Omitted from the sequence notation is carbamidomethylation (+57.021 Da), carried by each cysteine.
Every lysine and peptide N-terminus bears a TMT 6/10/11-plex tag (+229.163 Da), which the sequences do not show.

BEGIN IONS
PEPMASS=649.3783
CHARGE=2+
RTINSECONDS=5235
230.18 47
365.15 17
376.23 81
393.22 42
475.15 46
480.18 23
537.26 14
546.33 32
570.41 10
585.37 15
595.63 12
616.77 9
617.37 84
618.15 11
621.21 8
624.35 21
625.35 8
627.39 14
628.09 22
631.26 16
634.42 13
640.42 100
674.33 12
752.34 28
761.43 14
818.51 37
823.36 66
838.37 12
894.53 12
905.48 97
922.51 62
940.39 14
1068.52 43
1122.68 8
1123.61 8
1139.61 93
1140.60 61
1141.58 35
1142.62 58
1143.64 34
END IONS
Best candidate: YSGSQAVK (99%)
Precursor mass error: -1.8 ppm
Backbone bonds with an ion: 7 of 7
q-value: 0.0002
From protein: Carbamoyl-phosphate synthase [ammonia], mitochondrial (Cps1, P07756)
Position in protein: 443-450
Protein's organism: Rattus norvegicus
Measured neutral mass: 1296.742 Da
Peptide ends: one end was not made by the enzyme
Residues whose order the peaks leave open: none
Fragment ions: 365.15 = a1, 376.23 = y1, 393.22 = b1, 475.15 = y2, 480.18 = b2, 537.26 = b3, 546.33 = y3, 624.35 = b4, 625.35 = b4 iso1, 640.42 = parent-H2O^2+, 674.33 = y4, 752.34 = b5, 761.43 = y5, 818.51 = y6, 823.36 = b6, 905.48 = y7, 922.51 = b7

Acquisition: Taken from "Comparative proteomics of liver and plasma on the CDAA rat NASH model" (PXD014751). The specimen is from Rattus norvegicus. Sample conditions: strain: Han Wistar (RjHan:WI); time: 12 weeks on diet; diet: CDAA and CSAA animals mixed in one TMT plex. Proteolysis: trypsin. MS instrument: Orbitrap Fusion Lumos | fragmentation: CID. Fragment tolerance: 0.5 m/z.